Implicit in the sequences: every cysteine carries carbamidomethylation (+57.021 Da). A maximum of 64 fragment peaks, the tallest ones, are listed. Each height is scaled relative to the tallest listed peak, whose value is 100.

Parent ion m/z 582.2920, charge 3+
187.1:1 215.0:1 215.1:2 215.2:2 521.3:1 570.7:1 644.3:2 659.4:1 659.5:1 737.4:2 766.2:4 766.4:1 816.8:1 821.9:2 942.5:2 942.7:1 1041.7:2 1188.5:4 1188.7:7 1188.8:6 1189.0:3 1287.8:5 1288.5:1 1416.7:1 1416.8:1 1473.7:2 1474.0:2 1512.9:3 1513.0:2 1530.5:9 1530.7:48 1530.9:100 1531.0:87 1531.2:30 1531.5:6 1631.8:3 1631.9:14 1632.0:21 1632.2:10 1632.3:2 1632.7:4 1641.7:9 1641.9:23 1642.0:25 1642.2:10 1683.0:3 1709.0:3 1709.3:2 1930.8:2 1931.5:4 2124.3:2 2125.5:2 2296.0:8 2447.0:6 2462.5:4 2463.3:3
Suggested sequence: LTGGEVFVTDHTNAQR - fairly high
Molecular formula: C74H117N23O26 | Error: +0.1 ppm | Intensity explained: 30% | Bonds covered: 8 of 15 | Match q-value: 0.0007 | From protein: Glycerol kinase (glpK, Q6MTY7) | Protein positions: 174-189 | Neutral mass: 1743.854 Da
Ions assigned: 737.4 = y13^2+ | 766.2 = y14^2+ | 942.5 = y8 | 1041.7 = y9 | 1188.7 = y10 | 1287.8 = y11 | 1416.8 = y12 | 1474.0 = y13 | 1512.9 = y14-H2O | 1530.9 = y14 | 1632.0 = y15

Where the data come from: Organisms in this study: Mycoplasmoides genitalium G37 and Mycoplasma mycoides subsp. capri str. GM12. The study tests whether the surface protein hexosylation system, which uses hexoses cleaved from exogenous oligosaccharides, is conserved in minimal-genome mycoplasmas, including the synthetic minimal bacterium JCVI-Syn3A. Membrane-enriched proteins were digested and analysed by LC-MS/MS to find hexosylated peptides and sites. Proteolysis was carried out with trypsin. Instrument used: LTQ Orbitrap Velos Pro. MS2 resolution: low (0.5 m/z tolerance).